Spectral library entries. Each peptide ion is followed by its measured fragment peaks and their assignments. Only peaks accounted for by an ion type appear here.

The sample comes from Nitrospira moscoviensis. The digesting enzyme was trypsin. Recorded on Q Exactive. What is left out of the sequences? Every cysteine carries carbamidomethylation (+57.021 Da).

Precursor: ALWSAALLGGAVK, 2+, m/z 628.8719
<pre>
- 129.10; 15 (y1-H2O)
- 147.11; 14 (y1)
- 157.13; 28 (a2)
- 159.09; 100 (imm(W))
- 185.13; 16 (b2)
- 228.13; 6 (LGG internal)
- 230.11; 6 (SAA internal)
- 256.11; 6 (WS-H2O internal)
- 274.12; 8 (WS internal)
- 374.24; 7 (y4)
- 431.26; 14 (y5)
- 544.34; 17 (y6)
- 657.42; 11 (y7)
- 728.46; 15 (y8)
- 799.49; 14 (y9)
- 886.52; 14 (y10)
- 1072.61; 8 (y11)
</pre>
ID confidence: 0.99

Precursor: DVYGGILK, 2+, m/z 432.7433
<pre>
- 72.08; 30 (imm(V))
- 84.08; 10 (imm(K-NH3))
- 86.10; 100 (imm(L/I))
- 129.10; 12 (y1-H2O)
- 130.09; 4 (y1-NH3)
- 136.08; 33 (imm(Y))
- 147.11; 14 (y1)
- 187.11; 87 (a2)
- 215.10; 7 (b2)
- 228.13; 5 (GGI internal)
- 260.20; 12 (y2)
- 278.11; 11 (YGG internal)
- 391.20; 7 (YGGI internal)
- 487.32; 10 (y5)
- 650.38; 15 (y6)
</pre>
ID confidence: 0.98